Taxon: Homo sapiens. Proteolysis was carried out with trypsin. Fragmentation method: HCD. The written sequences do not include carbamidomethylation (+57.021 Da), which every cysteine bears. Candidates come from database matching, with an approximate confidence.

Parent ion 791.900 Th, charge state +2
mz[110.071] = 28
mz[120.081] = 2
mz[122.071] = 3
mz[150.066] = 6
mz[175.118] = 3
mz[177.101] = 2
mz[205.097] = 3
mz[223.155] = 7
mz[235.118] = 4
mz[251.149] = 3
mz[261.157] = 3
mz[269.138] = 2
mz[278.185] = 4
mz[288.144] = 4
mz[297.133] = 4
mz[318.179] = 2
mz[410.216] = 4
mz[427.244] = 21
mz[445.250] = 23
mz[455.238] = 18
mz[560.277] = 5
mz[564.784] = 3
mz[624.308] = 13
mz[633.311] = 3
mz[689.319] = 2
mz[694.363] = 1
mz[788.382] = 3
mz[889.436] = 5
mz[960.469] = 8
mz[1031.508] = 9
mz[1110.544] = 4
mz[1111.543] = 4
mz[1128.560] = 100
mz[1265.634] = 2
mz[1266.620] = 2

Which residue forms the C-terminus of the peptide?
Arginine, R.

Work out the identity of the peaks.
* 110.071 = immonium H
* 120.081 = immonium F
* 175.118 = y1
* 177.101 = a2
* 205.097 = b2
* 223.155 = int. LH-CO
* 235.118 = int. HP
* 251.149 = int. LH
* 261.157 = int. FL
* 318.179 = b3
* 427.244 = a4
* 445.250 = y4
* 455.238 = b4
* 560.277 = y5
* 564.784 = y11++
* 624.308 = y12-H2O++
* 633.311 = y12++
* 689.319 = y6
* 694.363 = b7
* 788.382 = y7
* 889.436 = y8
* 960.469 = y9
* 1031.508 = y10
* 1110.544 = y11-H2O
* 1111.543 = y11-NH3
* 1128.560 = y11

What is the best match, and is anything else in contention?
GFLHPAATVEDAAQR
Match confidence: near certain

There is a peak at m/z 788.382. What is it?
m/z 788.382: y7, the last 7 residues (VEDAAQR), charge 1+.

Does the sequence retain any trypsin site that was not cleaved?
The peptide contains none.